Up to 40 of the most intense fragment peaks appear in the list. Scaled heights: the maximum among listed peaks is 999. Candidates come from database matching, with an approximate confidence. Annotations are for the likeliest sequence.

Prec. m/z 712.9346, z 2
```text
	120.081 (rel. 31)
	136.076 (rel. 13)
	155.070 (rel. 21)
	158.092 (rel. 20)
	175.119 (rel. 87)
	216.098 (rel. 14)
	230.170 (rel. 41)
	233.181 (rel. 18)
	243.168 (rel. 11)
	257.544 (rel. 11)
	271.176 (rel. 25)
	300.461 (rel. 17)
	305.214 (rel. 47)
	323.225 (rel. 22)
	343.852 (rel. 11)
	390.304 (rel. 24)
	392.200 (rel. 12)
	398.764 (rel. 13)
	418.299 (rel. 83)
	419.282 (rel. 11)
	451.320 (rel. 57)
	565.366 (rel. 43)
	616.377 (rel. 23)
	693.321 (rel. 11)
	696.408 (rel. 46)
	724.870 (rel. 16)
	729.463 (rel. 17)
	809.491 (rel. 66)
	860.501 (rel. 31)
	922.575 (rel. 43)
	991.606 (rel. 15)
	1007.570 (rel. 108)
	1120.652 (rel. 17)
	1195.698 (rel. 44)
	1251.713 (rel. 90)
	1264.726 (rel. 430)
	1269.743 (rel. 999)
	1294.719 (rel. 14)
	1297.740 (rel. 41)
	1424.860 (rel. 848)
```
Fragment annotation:
  120.08 imm. F
  158.09 y1-NH3
  175.12 y1
  271.18 y2-NH3
  305.21 tag ion
  390.30 a1
  418.30 b1
  565.37 b2
  616.38 y5
  696.41 b3
  729.46 y6
  809.49 b4
  860.50 y7
  922.58 b5
  1007.57 y8
  1424.86 precursor
Sequences that fit:
1. [+304.2071]-LFMLLSQLR - 0.99
Elemental formula: C60[13C]7H114N14[15N]2O15S; Error: +0.0 ppm; Matched intensity: 44%; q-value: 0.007; Protein: 28S ribosomal protein S34, mitochondrial (MRPS34, A0A9F2QWF2); Protein positions: 63-71; Observed mass: 1423.855 Da; Order not fixed by the main ion series: S6-L8

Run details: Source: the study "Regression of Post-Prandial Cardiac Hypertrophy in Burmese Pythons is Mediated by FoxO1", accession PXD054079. Species sampled: Python bivittatus. The sample: material: heart ventricle tissue; mixed: pooled feeding timepoints (TMT multiplex). Protease used: trypsin. Measured on Q Exactive HF-X. Charge deconvolution was applied to those fragments whose charge was readable.